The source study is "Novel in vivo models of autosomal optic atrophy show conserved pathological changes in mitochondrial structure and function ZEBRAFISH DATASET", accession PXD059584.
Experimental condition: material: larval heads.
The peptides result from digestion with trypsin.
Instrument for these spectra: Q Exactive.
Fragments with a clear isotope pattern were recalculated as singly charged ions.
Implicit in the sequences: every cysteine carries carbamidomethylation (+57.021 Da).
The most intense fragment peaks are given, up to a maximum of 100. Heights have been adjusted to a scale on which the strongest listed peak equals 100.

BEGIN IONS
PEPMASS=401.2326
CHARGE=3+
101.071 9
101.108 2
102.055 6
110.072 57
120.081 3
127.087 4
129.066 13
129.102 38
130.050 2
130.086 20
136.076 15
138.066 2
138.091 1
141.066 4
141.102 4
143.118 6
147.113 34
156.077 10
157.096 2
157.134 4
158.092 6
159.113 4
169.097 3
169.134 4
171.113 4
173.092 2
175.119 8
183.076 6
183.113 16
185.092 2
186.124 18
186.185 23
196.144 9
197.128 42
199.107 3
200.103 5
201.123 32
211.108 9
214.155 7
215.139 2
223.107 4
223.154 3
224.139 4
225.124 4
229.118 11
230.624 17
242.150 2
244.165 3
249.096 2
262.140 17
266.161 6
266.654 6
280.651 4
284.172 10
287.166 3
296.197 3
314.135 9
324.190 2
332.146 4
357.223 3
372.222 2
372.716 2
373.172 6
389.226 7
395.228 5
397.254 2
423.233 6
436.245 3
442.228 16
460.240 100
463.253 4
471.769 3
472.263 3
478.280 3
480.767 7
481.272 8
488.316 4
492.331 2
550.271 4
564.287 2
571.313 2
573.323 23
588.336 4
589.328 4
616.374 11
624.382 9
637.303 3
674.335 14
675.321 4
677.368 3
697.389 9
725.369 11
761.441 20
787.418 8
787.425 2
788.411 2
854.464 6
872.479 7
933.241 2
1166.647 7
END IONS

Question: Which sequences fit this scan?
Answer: QIAQHNILHK - 99%

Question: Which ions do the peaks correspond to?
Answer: 110.072 is immonium H | 129.102 is y1-H2O | 147.113 is y1 | 761.441 is y6 | 130.086 is y1-NH3 | 674.335 is b6-H2O | 284.172 is y2 | 101.071 is a1 | 624.382 is y5 | 787.418 is b7-H2O | 481.272 is y8²⁺+i | 214.155 is a2 | 872.479 is y7-NH3 | 480.767 is y8²⁺ | 423.233 is b4-H2O | 266.161 is y2-H2O | 395.228 is prec-H2O³⁺ | 280.651 is b5-H2O²⁺ | 224.139 is b2-H2O | 675.321 is b6-NH3 | 225.124 is b2-NH3 | 478.280 is int. HNIL | 472.263 is y8-NH3²⁺ | 397.254 is y3 | 492.331 is y4-H2O | 242.150 is b2 | 788.411 is b7-NH3 | 101.108 is immonium K